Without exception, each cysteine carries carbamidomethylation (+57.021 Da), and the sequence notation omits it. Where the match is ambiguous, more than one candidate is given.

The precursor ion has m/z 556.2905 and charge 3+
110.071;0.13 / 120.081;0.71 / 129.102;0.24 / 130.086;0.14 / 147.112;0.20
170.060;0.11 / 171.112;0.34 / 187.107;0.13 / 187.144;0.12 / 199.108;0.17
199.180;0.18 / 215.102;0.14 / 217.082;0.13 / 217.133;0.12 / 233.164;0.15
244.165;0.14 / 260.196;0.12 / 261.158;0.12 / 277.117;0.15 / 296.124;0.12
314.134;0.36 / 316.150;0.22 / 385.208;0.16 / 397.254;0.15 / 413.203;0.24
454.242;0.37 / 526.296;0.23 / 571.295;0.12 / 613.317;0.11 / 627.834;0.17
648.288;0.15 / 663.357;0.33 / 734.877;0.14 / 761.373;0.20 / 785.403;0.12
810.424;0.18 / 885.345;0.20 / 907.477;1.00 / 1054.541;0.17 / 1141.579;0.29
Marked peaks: y1 +K 147.11; y2 +L 260.20; y3 +H 397.25; y5 +HE 663.36; y6 +F 810.42; y7 +P 907.48; y7^2 454.24; y8 +F 1054.54; y10^2 +LS 627.83; y12^2 +DV 734.88; y13^2 +T 785.40; b2 +PT 199.11; b3 +D 314.13; b4 +V 413.20; b6 +LS 613.32; y1-H2O 129.10; y1-NH3 130.09; b3-H2O 296.12; a2 171.11; a4 385.21; DV-CO internal 187.11; DV internal 215.10; TD internal 217.08; TDV internal 316.15; PFHEH internal 648.29; PFHEHL internal 761.37; imm(H) 110.07; imm(F) 120.08
Candidates: {"PTDVLSFPFHEHLK": "99%"}
Modifications: none
Chemical formula: C79H115N19O21
Precursor mass error: -1.1 ppm
Bond coverage: 11 of 13
Protein's organism: Homo sapiens
Observed mass: 1665.850 Da
Order not fixed by the main ion series: L5-S6, H10-E11

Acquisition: Species of origin: Homo sapiens. Peptide fragmentation: HCD.